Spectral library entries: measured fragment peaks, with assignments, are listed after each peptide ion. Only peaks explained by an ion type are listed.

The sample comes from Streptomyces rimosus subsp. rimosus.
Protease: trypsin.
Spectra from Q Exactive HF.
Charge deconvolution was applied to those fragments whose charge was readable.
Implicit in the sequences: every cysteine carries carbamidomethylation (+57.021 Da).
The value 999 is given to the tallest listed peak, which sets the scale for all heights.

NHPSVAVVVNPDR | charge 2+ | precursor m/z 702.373
110.072:79 "H immonium" | 175.120:100 "y1" | 185.092:17 "PS internal" | 224.115:91 "a2" |
235.083:359 "b2-17" | 252.110:622 "b2" | 266.151:15 "PSV-18 internal" | 284.161:17 "PSV internal" |
349.163:12 "b3" | 355.199:26 "PSVA internal" | 370.174:14 "y3-17" | 387.199:20 "y3" |
454.268:14 "PSVAV internal" | 484.217:11 "y4-17" | 501.241:15 "y4" | 517.257:14 "b5-18" |
553.335:19 "PSVAVV internal" | 600.313:38 "y5" | 606.303:12 "b6" | 636.349:23 "y12-18^2+" |
636.842:12 "y12-17^2+" | 699.381:76 "y6" | 798.447:60 "y7" | 869.487:122 "y8" |
968.557:41 "y9" | 1055.588:91 "y10" | 1134.626:28 "y11-18" | 1152.641:999 "y11" |
1289.697:15 "y12"
Confidence in the match: firm, 99%